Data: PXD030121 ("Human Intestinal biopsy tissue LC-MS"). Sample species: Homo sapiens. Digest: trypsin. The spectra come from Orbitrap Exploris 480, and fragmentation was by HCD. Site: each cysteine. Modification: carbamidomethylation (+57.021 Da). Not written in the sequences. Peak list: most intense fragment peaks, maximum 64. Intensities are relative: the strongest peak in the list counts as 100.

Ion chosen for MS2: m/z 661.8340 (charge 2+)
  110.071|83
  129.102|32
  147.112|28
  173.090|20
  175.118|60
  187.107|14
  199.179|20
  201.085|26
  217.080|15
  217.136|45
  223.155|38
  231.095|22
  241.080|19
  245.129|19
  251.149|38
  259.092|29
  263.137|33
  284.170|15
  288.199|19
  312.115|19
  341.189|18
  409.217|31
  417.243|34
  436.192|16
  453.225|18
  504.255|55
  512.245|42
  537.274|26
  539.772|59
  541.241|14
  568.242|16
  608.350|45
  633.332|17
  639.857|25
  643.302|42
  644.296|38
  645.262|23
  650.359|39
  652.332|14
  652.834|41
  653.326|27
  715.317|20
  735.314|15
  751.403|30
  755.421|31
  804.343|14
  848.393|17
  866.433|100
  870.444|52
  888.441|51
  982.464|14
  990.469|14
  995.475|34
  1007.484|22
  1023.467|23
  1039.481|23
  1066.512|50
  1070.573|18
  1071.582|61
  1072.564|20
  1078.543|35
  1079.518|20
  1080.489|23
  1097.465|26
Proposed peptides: {"MIAHDFPGIGHK": "99%"}
Calculated mass: 1321.6601 Da; Mass error: -5.0 ppm; Intensity explained: 37%; Bonds covered: 8 of 11; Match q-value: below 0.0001; Species: Homo sapiens; Order taken from the database: M1-I2, P7-I9
Interpreted peaks:
  110.071|83 imm(H)
  129.102|32 y1-H2O
  147.112|28 y1
  173.090|20 n/a
  175.118|60 n/a
  187.107|14 n/a
  199.179|20 n/a
  201.085|26 n/a
  217.080|15 n/a
  217.136|45 a2
  223.155|38 n/a
  231.095|22 n/a
  241.080|19 n/a
  245.129|19 b2
  251.149|38 n/a
  259.092|29 n/a
  263.137|33 n/a
  284.170|15 y2
  288.199|19 n/a
  312.115|19 n/a
  341.189|18 y3
  409.217|31 n/a
  417.243|34 n/a
  436.192|16 n/a
  453.225|18 b4
  504.255|55 y9^2
  512.245|42 n/a
  537.274|26 n/a
  539.772|59 y10^2
  541.241|14 n/a
  568.242|16 b5
  608.350|45 y6
  633.332|17 n/a
  639.857|25 n/a
  643.302|42 n/a
  644.296|38 n/a
  645.262|23 n/a
  650.359|39 n/a
  652.332|14 n/a
  652.834|41 precursor-H2O^2
  653.326|27 precursor-NH3^2
  715.317|20 b6
  735.314|15 n/a
  751.403|30 n/a
  755.421|31 y7
  804.343|14 n/a
  848.393|17 n/a
  866.433|100 n/a
  870.444|52 y8
  888.441|51 n/a
  982.464|14 b9
  990.469|14 y9-NH3
  995.475|34 n/a
  1007.484|22 y9
  1023.467|23 n/a
  1039.481|23 b10
  1066.512|50 n/a
  1070.573|18 n/a
  1071.582|61 n/a
  1072.564|20 n/a
  1078.543|35 y10
  1079.518|20 n/a
  1080.489|23 n/a
  1097.465|26 n/a